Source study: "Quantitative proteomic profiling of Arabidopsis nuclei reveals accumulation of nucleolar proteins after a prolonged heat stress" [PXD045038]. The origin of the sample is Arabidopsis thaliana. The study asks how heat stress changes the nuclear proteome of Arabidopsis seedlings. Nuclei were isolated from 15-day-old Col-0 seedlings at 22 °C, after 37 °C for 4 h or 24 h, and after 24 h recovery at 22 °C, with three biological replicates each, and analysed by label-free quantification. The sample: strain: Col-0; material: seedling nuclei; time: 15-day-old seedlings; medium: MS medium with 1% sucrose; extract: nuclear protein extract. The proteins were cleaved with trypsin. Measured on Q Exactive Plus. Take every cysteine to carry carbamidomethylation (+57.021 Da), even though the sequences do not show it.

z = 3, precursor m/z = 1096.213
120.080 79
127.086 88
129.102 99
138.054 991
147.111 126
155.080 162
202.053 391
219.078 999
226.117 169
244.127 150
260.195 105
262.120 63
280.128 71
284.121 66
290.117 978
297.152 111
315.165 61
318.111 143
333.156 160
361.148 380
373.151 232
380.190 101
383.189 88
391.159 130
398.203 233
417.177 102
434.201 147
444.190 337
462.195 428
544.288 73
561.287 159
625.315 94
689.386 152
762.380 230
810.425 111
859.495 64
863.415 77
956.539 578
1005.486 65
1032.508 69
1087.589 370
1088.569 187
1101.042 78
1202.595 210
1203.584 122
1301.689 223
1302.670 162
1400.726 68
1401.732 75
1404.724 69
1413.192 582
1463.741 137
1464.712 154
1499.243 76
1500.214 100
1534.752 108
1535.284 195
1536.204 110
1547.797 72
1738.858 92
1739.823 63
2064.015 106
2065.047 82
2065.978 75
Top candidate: AM[+15.9949]AATPADVIEHPNAYAFVVDMPGIKGDEIK
Match confidence: high, 99%
Theoretical neutral mass: 3285.6050 Da
Bond coverage: 17 of 30
Species: Arabidopsis thaliana
Fragment ions: [(120.080, "immonium F"), (129.102, "y1-H2O+"), (147.111, "y1+"), (155.080, "b2-CH4SO+"), (219.078, "b2+"), (226.117, "b3-CH4SO+"), (244.127, "y4-NH3++"), (260.195, "y2+"), (262.120, "a3+"), (284.121, "internal-PAD"), (290.117, "b3+"), (297.152, "b4-CH4SO+"), (333.156, "a4+"), (361.148, "b4+"), (380.190, "internal-IEH"), (383.189, "internal-PADV"), (391.159, "internal-M[+15.9949]AAT"), (398.203, "b5-CH4SO+"), (434.201, "a5+"), (444.190, "b5-H2O+"), (462.195, "b5+"), (544.288, "y10++"), (561.287, "y5+"), (625.315, "internal-PADVIE"), (689.386, "y6+"), (859.495, "y8+"), (956.539, "y9+"), (1032.508, "y19++"), (1087.589, "y10+"), (1101.042, "y20++"), (1202.595, "y11+"), (1301.689, "y12+"), (1400.726, "y13+"), (1401.732, "y13+ isotope"), (1404.724, "y26-NH3++"), (1413.192, "y26++"), (1463.741, "y27++"), (1499.243, "y28++"), (1534.752, "y29++"), (1547.797, "y14+"), (1739.823, "b17+"), (2064.015, "y19+")]